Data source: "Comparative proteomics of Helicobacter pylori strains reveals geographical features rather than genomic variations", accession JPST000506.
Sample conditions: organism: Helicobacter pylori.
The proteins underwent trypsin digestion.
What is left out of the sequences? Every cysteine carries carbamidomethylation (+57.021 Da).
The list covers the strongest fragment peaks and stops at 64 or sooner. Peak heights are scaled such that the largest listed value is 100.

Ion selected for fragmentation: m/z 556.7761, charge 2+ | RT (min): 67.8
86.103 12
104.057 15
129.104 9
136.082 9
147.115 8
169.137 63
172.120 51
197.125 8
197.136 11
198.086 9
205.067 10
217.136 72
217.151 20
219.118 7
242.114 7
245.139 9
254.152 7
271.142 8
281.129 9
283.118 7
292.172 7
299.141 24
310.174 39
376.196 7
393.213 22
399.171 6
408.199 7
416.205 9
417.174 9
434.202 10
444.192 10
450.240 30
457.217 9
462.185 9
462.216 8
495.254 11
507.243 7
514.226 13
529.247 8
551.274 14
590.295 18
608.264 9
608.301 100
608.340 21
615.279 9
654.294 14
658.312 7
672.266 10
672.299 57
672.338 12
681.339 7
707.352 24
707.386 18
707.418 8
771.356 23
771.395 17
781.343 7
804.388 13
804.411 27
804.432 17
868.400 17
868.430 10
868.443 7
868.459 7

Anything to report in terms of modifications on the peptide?
Yes, this peptide has oxidation on M8.

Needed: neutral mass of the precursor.
1111.538 Da, the result of (m/z minus 1.00728) times 2.

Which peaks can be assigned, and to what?
608.301 -> y6-64, 217.136 -> a2, 672.299 -> y6, 310.174 -> y2, 299.141 -> y5-18^2+, 771.356 -> y7, 393.213 -> y3-64, 654.294 -> y6-18, 514.226 -> y4, 868.430 -> y8, 615.279 -> y5, 457.217 -> y3, 147.115 -> y1

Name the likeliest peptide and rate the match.
- MIPVGTGM(+15.99)YK, 99%

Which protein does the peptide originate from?
Bifunctional DNA-directed RNA polymerase subunit beta-beta' (rpoBC, O25806, Helicobacter pylori), residues 2866 to 2875.

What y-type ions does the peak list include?
y1, y2, y3, y4, y5, y6, y7 and y8.

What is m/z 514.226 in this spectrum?
The annotation at m/z 514.226 is y4, which stands for the last 4 residues (GMYK), charge 1+.

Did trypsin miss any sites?
There are none.